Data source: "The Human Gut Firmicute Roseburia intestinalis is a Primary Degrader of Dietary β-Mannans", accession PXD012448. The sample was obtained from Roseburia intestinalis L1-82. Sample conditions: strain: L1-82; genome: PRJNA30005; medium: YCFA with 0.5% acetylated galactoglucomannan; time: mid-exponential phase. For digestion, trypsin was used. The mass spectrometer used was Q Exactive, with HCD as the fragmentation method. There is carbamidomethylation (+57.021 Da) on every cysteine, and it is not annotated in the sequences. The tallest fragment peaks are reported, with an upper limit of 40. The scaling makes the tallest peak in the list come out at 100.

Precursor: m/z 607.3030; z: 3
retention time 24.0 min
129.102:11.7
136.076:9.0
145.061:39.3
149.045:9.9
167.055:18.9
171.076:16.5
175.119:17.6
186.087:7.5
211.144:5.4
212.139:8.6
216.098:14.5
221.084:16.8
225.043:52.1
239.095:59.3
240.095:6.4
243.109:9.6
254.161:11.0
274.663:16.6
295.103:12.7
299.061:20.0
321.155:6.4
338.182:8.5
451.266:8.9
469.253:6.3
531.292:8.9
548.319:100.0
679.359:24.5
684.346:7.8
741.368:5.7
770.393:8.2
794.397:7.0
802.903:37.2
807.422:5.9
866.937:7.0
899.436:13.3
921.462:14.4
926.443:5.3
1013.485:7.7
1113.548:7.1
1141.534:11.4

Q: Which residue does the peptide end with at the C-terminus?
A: Arginine, i.e. R.

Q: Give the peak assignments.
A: 175.119: y1, 338.182: y2, 451.266: y3, 548.319: y4, 274.663: y4 2+, 679.359: y5, 807.422: y6, 921.462: y8, 802.903: y14 2+, 866.937: y16 2+, 145.061: b2, 216.098: b3, 469.253: b5, 770.393: b8, 899.436: b9, 1013.485: b11, 1141.534: b12, 321.155: y2-NH3, 531.292: y4-NH3, 794.397: y14-NH3 2+, 1113.548: a12, 186.087: internal GQ, 211.144: internal PL, 243.109: internal GGQ, 254.161: internal PR, 684.346: internal PRPGFE, 136.076: Imm-Y

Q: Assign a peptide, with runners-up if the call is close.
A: {"SGAPRPGFEGGQMPLYR": 0.99}

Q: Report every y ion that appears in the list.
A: y1, y2, y3, y4, y5, y6, y8, y14 and y16.

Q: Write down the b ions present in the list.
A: b2, b3, b5, b8, b9, b11 and b12.

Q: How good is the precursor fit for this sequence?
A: The theoretical m/z is 607.3018, which gives an error of +2.0 ppm.

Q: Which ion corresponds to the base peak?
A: Peak m/z 548.319 -> y4: the last 4 residues (PLYR), charge 1+.